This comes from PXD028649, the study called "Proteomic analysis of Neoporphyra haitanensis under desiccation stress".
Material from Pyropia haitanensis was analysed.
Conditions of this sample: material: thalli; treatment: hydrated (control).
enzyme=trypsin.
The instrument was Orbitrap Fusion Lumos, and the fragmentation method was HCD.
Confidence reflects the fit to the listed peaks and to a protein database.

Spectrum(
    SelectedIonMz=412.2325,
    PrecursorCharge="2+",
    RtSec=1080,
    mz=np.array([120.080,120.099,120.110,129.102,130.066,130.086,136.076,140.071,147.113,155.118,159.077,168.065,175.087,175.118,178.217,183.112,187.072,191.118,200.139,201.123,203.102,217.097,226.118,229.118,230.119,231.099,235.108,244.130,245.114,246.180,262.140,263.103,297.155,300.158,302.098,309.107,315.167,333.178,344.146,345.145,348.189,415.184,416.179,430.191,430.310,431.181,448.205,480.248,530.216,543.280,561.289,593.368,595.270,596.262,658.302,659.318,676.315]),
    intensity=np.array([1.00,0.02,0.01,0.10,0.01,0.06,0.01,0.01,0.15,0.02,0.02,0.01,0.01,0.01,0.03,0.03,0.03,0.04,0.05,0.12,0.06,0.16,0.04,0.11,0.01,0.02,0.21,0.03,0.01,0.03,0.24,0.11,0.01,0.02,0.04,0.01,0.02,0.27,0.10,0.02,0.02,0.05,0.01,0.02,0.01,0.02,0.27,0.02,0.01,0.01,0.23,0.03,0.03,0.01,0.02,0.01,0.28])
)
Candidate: TEYALVK, 90%
Chemical formula: C38H62N8O12; Theoretical neutral mass: 822.4487 Da; Mass error: +2.1 ppm; Intensity explained: 11%; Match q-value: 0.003; Protein: Uncharacterized protein (I4F81_007777, A0ACC3C5V8); Residues whose order the peaks leave open: T1-E2, A4-L5
Ions assigned: 147.113 y1; 129.102 y1-18; 130.086 y1-17; 203.102 a2; 593.368 y5; 246.180 y2; 231.099 b2; 430.310 y4; 136.076 imm(Y)